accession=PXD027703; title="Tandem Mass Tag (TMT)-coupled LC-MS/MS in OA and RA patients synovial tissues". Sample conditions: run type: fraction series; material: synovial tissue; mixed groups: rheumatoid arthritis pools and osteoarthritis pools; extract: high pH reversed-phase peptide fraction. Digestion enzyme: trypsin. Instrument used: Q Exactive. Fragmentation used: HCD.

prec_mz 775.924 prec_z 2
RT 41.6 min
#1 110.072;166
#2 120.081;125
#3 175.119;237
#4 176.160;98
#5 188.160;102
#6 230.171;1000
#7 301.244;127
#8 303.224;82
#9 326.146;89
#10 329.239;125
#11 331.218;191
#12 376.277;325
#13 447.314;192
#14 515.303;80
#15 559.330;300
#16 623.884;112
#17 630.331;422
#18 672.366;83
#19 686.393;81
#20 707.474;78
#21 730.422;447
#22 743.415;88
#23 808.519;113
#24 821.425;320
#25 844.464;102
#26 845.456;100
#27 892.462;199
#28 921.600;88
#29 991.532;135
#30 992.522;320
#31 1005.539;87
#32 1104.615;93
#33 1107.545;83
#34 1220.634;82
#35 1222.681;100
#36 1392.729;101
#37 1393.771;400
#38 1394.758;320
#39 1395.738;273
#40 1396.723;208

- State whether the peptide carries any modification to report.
  Yes. Modification list: a TMT 6/10/11-plex tag on the N-terminus.

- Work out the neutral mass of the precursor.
  1549.833 Da, calculated as (m/z − 1.00728) × 2.

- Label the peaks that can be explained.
  175.119 y1; 730.422 y7; 845.456 y8; 992.522 y9; 1107.545 y10; 1220.634 y11; 331.218 b1; 559.330 b3; 821.425 b5; 892.462 b6; 1005.539 b7; 303.224 a1; 120.081 imm F; 230.171 intact tag

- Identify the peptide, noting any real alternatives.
  [+229.1629]-TLDFDALSVGQR
Confidence in the match: 99%

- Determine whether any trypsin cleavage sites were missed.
  No site was missed.